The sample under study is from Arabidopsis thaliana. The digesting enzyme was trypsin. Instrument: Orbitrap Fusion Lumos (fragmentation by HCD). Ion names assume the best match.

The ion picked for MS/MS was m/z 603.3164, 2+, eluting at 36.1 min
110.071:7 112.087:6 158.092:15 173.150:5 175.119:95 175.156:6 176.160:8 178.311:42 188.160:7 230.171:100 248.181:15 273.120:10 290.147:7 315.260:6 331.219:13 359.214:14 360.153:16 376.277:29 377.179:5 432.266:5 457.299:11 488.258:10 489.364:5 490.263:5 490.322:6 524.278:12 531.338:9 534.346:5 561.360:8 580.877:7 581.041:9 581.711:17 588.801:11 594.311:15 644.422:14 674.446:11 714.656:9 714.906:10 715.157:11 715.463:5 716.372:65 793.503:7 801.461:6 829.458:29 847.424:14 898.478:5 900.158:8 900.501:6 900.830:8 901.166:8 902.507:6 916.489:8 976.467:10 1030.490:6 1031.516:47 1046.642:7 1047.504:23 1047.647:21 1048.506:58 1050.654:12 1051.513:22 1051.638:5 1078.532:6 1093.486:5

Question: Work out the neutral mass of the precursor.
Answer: 1204.618 Da. Working: subtract the proton mass 1.00728 from the m/z, then multiply by 2.

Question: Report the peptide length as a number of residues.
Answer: Length: 8 residues.

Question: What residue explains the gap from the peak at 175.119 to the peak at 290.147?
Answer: The gap is 115.028, which matches aspartate (D), residue mass 115.027.

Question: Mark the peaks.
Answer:
cleaved tag 230.171
y1 175.119
b4 716.372
b7 1031.516
b5 829.458
y3-NH3 360.153
parent-H2O++ 594.311
y1-NH3 158.092
b1 359.214
y7 847.424
a1 331.219
b2 488.258
y2-NH3 273.120
b6 916.489
y2 290.147
a5 801.461
Imm-R-NH3 112.087
y3 377.179
b6-H2O 898.478
y4 490.263

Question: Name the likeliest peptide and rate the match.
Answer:
1) [+229.1629]-EEDLISDR (0.98)
Further peaks fit a co-eluting peptide: [+229.1629]-TTVLANK[+229.1629], charge 2, m/z 602.89; its peaks: y1 376.277, b2 432.266, y2 490.322, b3 531.338, y3 561.360, b4 644.422, y4 674.446, b5 715.463